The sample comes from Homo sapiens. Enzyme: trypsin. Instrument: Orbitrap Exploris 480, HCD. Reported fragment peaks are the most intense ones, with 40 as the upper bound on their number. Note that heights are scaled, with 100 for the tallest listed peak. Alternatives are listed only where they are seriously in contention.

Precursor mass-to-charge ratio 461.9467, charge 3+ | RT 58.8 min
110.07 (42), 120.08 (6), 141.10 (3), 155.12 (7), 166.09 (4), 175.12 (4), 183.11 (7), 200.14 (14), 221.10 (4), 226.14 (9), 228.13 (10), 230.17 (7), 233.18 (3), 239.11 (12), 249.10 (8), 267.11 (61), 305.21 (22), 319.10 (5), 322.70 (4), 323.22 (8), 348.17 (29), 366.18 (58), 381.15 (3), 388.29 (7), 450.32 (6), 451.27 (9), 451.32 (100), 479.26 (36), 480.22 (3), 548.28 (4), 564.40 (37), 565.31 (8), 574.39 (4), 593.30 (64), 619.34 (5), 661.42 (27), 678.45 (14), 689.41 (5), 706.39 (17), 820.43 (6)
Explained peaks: 451.32 [y1], 564.40 [y2], 678.45 [y3], 267.11 [b2], 366.18 [b3], 479.26 [b4], 593.30 [b5], 706.39 [b6], 820.43 [b7], 661.42 [y3-NH3], 249.10 [b2-H2O], 348.17 [b3-H2O], 239.11 [a2], 451.27 [a4], 565.31 [a5], 200.14 [int(IN-CO)], 228.13 [int(IN)], 110.07 [immonium H], 305.21 [tag ion]
Candidates:
1. HEVININLK(+304.21) (prob. 0.99)
Modifications: a TMTpro tag on K9; Theoretical neutral mass: 1382.8206 Da; Intensity explained: 84%; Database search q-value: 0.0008; From protein: Glutathione S-transferase omega-1 (GSTO1, P78417); Location: 49-57; Taxon: Homo sapiens; Precursor neutral mass: 1382.818 Da; Stretches of unproven order: H1-E2